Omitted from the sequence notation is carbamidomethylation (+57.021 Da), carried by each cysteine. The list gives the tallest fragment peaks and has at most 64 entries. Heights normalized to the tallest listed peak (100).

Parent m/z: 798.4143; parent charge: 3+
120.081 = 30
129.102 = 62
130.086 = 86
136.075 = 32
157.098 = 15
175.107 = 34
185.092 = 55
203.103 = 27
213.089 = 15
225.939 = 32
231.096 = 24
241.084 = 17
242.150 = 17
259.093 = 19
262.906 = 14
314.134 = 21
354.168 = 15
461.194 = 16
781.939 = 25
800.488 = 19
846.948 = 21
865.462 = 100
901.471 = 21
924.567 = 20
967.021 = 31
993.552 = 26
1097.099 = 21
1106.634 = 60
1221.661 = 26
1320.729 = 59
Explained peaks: 865.462 = y7; 993.552 = y8; 1106.634 = y9; 1221.661 = y10; 1320.729 = y11; 781.939 = y13(2+); 967.021 = y16(2+); 203.103 = b2; 461.194 = b4; 901.471 = y15-18(2+); 185.092 = b2-18; 314.134 = b3-18; 175.107 = a2; 213.089 = int(TE-18); 231.096 = int(TE); 242.150 = int(LQ); 259.093 = int(EE); 120.081 = Imm-F
Call: TTEELQEEIVDLKGELFMLR
Confidence: very likely, 90%
Next best: none in contention
Calculated mass: 2392.2196 Da
Precursor error: +0.6 ppm
Measured neutral mass: 2392.221 Da
Order taken from the database: L5-E7, E8-I9, G14-R20

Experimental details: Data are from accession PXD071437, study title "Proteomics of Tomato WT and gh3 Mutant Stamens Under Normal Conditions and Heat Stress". The sample derives from Solanum lycopersicum. The digest was prepared with trypsin. Measured on Q Exactive.